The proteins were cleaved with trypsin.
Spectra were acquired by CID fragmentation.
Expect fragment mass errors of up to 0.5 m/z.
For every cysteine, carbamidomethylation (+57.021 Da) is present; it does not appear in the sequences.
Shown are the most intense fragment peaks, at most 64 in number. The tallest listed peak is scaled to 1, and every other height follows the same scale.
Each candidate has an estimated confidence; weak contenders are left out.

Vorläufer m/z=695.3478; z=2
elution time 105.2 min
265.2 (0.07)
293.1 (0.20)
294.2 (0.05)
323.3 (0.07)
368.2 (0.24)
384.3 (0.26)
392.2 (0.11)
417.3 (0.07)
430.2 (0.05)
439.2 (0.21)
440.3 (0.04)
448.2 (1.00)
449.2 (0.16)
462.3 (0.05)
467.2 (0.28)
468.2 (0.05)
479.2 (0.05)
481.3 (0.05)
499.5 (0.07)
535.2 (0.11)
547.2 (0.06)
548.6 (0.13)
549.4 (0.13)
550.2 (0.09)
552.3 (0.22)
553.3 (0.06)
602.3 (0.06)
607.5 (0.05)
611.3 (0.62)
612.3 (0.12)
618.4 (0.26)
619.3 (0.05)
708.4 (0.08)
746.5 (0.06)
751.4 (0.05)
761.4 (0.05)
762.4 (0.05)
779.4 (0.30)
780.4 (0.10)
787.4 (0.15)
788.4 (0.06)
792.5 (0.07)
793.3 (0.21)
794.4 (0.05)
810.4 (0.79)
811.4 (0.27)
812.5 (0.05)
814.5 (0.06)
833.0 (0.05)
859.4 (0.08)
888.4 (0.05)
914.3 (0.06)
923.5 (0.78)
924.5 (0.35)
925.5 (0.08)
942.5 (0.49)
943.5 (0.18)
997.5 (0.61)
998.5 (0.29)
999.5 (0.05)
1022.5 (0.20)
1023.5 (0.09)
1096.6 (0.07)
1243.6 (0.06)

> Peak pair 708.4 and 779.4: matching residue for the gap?
A difference of 71.0 is observed; it matches alanine (A), residue mass 71.0.

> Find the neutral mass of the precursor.
1388.681 Da, i.e. (m/z − 1.00728) × 2.

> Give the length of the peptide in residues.
A total of 12 residues.

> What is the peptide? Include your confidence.
YGFVIQAYPGM[+15.9949]K - secure

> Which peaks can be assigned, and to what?
y2 (294.2), y4 (448.2), y5 (611.3), y7 (810.4), y8 (923.5), y8^2 (462.3), y9 (1022.5), b3 (368.2), b4 (467.2), b6 (708.4), b7 (779.4), b8 (942.5), b10 (1096.6), b11 (1243.6), y4-H2O (430.2), y7-NH3 (793.3), b7-H2O (761.4), b7-NH3 (762.4), a4 (439.2), a5 (552.3), a7 (751.4), b4 isotope (468.2), y5 isotope (612.3), b7 isotope (780.4), y7-NH3 isotope (794.4), y7 isotope (811.4), y8 isotope (924.5), b8 isotope (943.5), y9 isotope (1023.5)

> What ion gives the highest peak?
For m/z 448.2, the assignment is y4: the last 4 residues (PGMK), charge 1+.

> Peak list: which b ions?
b3, b4, b6, b7, b8, b10 and b11.

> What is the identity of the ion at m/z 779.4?
Assignment for m/z 779.4: b7, i.e. the first 7 residues (YGFVIQA), charge 1+.